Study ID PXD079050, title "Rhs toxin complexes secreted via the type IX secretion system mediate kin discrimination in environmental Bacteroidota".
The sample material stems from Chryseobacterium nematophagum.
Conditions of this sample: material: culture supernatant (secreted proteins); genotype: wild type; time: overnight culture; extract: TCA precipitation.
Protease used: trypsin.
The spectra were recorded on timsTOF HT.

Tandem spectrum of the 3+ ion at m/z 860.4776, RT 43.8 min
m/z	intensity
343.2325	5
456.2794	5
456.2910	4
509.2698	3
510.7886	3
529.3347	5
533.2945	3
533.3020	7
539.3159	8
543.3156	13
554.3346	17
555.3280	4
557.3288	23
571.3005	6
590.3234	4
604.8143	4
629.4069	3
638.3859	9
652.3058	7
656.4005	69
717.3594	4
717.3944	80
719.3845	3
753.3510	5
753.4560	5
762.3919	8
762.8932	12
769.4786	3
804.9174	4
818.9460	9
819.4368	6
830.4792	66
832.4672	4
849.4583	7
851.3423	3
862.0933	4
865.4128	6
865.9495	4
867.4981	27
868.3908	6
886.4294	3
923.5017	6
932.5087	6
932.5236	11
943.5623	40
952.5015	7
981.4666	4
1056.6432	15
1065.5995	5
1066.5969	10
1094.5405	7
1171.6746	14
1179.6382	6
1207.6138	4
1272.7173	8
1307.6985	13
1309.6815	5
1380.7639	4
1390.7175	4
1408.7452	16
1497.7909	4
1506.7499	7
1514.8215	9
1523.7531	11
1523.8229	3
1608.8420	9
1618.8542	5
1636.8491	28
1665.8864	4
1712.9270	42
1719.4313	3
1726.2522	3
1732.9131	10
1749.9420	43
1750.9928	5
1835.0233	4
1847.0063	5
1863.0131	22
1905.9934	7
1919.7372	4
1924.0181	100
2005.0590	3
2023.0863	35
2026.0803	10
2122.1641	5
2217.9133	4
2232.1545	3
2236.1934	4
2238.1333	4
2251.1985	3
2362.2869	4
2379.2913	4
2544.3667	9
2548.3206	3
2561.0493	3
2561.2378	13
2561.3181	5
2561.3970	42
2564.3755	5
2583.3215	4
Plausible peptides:
#1 ISKQ[Deamidated]VVPNPTNQTDILIYPNPVK - strong
Mods: deamidation on Q4 | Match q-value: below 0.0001 | Observed mass: 2578.411 Da
Annotated peaks: 343.2325: y3+, 456.2794: int KQ[Deamidated]VV, 529.3347: a5+, 533.3020: b10++, 539.3159: b5-H2O+, 554.3346: y5+, 557.3288: b5+, 590.3234: b11++, 638.3859: b6-H2O+, 652.3058: int PNPTNQ, 656.4005: b6+, 717.3944: y6+, 753.4560: b7+, 762.3919: b14++, 762.8932: b14++ M+1, 830.4792: y7+, 867.4981: b8+, 923.5017: b17-NH3++, 943.5623: y8+, 1056.6432: y9+, 1065.5995: b10+, 1171.6746: y10+, 1179.6382: b11+, 1272.7173: y11+, 1307.6985: b12+, 1390.7175: b13-H2O+, 1408.7452: b13+, 1497.7909: y13-NH3+, 1506.7499: b14-NH3+, 1514.8215: y13+, 1523.7531: b14+, 1618.8542: b15-H2O+, 1636.8491: b15+, 1712.9270: y15+, 1732.9131: b16-NH3+, 1749.9420: b16+, 1835.0233: a17+, 1863.0131: b17+, 1905.9934: y17-H2O+, 1924.0181: y17+, 2005.0590: y18-H2O+, 2023.0863: y18+, 2026.0803: b18+, 2122.1641: y19+, 2251.1985: y20+, 2362.2869: y21-NH3+, 2379.2913: y21+